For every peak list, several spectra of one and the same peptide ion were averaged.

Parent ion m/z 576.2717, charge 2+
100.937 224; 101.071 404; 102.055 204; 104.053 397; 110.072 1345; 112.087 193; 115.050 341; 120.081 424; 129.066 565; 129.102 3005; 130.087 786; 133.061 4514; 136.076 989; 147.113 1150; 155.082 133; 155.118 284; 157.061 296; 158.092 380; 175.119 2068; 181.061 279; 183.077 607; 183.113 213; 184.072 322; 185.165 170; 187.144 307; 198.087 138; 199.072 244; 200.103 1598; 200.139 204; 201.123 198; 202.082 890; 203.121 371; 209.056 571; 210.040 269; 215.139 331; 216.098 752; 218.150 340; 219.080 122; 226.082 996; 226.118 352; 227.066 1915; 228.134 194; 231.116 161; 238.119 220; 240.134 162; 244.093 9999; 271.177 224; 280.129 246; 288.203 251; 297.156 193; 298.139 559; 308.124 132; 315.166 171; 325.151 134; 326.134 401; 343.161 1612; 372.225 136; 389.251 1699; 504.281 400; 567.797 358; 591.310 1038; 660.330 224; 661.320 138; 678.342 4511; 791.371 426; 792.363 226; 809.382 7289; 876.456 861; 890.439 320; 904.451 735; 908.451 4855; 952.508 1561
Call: DQVMSSDTLR [99%]
PTMs: none
Monoisotopic mass: 1150.5288 Da
Residues whose order the peaks leave open: D1-Q2
What each peak is: 175.119 -> y1 | 288.203 -> y2 | 389.251 -> y3 | 504.281 -> y4 | 591.310 -> y5 | 678.342 -> y6 | 809.382 -> y7 | 908.451 -> y8 | 244.093 -> b2 | 343.161 -> b3 | 158.092 -> y1-NH3 | 271.177 -> y2-NH3 | 372.225 -> y3-NH3 | 660.330 -> y6-H2O | 661.320 -> y6-NH3 | 791.371 -> y7-H2O | 792.363 -> y7-NH3 | 890.439 -> y8-H2O | 226.082 -> b2-H2O | 227.066 -> b2-NH3 | 325.151 -> b3-H2O | 326.134 -> b3-NH3 | 216.098 -> a2 | 315.166 -> a3 | 187.144 -> TL-CO internal | 200.139 -> QV-CO internal | 203.121 -> VM-CO internal | 215.139 -> TL internal | 219.080 -> MS internal | 228.134 -> QV internal | 231.116 -> VM internal | 101.071 -> imm(Q) | 104.053 -> imm(M) | 112.087 -> imm(R-NH3)

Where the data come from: Source organism: Escherichia coli. The technique used to fragment the peptides was HCD.